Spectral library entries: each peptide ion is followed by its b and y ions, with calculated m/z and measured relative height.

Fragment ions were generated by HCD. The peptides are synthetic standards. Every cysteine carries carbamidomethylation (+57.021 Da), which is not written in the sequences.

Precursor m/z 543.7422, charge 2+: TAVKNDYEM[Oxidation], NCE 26
166.053;1000 [y1+]
173.092;290 [b2+]
272.160;90 [b3+]
295.096;180 [y2+]
461.219;70 [b8++]
629.325;110 [b6+]
792.389;220 [b7+]
815.324;170 [y6+]
914.392;290 [y7+]
921.431;470 [b8+]

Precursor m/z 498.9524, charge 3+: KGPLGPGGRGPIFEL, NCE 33
132.102;640 [y1+]
186.124;20 [b2+]
261.145;40 [y2+]
304.182;10 [b7++]
396.261;40 [b4+]
408.213;10 [y3+]
410.743;30 [b9++]
439.254;70 [b10++]
453.282;70 [b5+]
487.780;80 [b11++]
544.322;1000 [b12++]
607.356;20 [b7+]
617.856;820 [b13++]
618.350;570 [y5+]
682.378;670 [b14++]

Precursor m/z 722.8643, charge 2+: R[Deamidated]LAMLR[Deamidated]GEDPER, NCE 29
175.119;120 [y1+]
271.176;160 [b2+]
342.214;190 [b3+]
401.214;630 [y3+]
486.741;40 [y8++]
516.241;140 [y4+]
552.261;40 [y9++]
645.284;60 [y5+]
702.305;1000 [y6+]
859.390;310 [y7+]
972.474;270 [y8+]
1103.515;150 [y9+]
1174.552;290 [y10+]

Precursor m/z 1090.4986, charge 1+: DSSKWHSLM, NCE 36
150.058;30 [y1+]
350.174;20 [y3+]
418.193;260 [b4+]
487.233;1000 [y4+]
604.273;610 [b5+]
673.313;250 [y5+]
741.331;580 [b6+]
801.408;70 [y6+]
828.363;330 [b7+]
888.440;40 [y7+]
941.448;260 [b8+]
975.472;60 [y8+]

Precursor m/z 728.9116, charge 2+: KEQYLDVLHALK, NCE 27
147.113;120 [y1+]
258.145;110 [b2+]
260.197;230 [y2+]
331.234;310 [y3+]
386.203;130 [b3+]
468.293;270 [y4+]
549.267;90 [b4+]
563.798;530 [b9++]
581.377;160 [y5+]
599.317;1000 [b10++]
600.343;90 [y10++]
655.859;680 [b11++]
662.351;120 [b5+]
664.864;360 [y11++]
680.445;270 [y6+]
777.378;190 [b6+]
795.472;300 [y7+]
876.446;80 [b7+]
908.556;290 [y8+]
989.530;220 [b8+]
1071.620;300 [y9+]
1126.589;150 [b9+]
1197.626;130 [b10+]
1199.678;270 [y10+]
1310.710;80 [b11+]
1328.721;260 [y11+]

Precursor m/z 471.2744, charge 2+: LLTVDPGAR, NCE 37
175.119;60 [y1+]
200.619;20 [y4++]
227.175;80 [b2+]
328.223;20 [b3+]
400.230;1000 [y4+]
515.257;50 [y5+]
614.326;30 [y6+]
715.373;130 [y7+]
828.457;30 [y8+]

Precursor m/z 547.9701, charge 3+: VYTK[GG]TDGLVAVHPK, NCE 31
147.113;60 [y1+]
244.166;500 [y2+]
263.139;220 [b2+]
276.169;40 [y5++]
325.703;130 [y6++]
364.187;50 [b3+]
381.224;250 [y3+]
480.293;270 [y4+]
496.756;20 [b8++]
551.330;1000 [y5+]
606.325;30 [b4+]
631.343;30 [b11++]
639.862;160 [y11++]
650.398;700 [y6+]
690.386;340 [y12++]
771.917;140 [y13++]
820.504;120 [y8+]
822.399;30 [b6+]
879.421;80 [b7+]
935.531;100 [y9+]
992.505;170 [b8+]
1036.579;230 [y10+]

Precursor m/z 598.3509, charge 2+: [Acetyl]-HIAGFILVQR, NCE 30
175.119;70 [y1+]
180.077;1000 [b1+]
293.161;540 [b2+]
303.178;40 [y2+]
364.198;250 [b3+]
402.246;50 [y3+]
421.219;80 [b4+]
515.330;90 [y4+]
568.288;60 [b5+]
628.414;100 [y5+]
681.372;40 [b6+]
775.482;90 [y6+]
794.456;30 [b7+]
832.504;440 [y7+]
893.524;10 [b8+]
903.541;770 [y8+]
1016.625;540 [y9+]

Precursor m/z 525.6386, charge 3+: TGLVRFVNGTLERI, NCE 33
132.102;100 [y1+]
159.076;330 [b2+]
264.169;60 [b5++]
265.668;50 [y4++]
272.160;130 [b3+]
288.203;110 [y2+]
337.703;40 [b6++]
417.246;320 [y3+]
527.330;100 [b5+]
530.330;410 [y4+]
602.844;240 [y10++]
631.377;150 [y5+]
644.356;170 [b12++]
652.378;1000 [y11++]
674.398;200 [b6+]
688.399;320 [y6+]
708.920;680 [y12++]
722.407;40 [b13++]
737.430;930 [y13++]
773.467;150 [b7+]
802.442;360 [y7+]
887.510;80 [b8+]
944.531;40 [b9+]
1048.579;30 [y9+]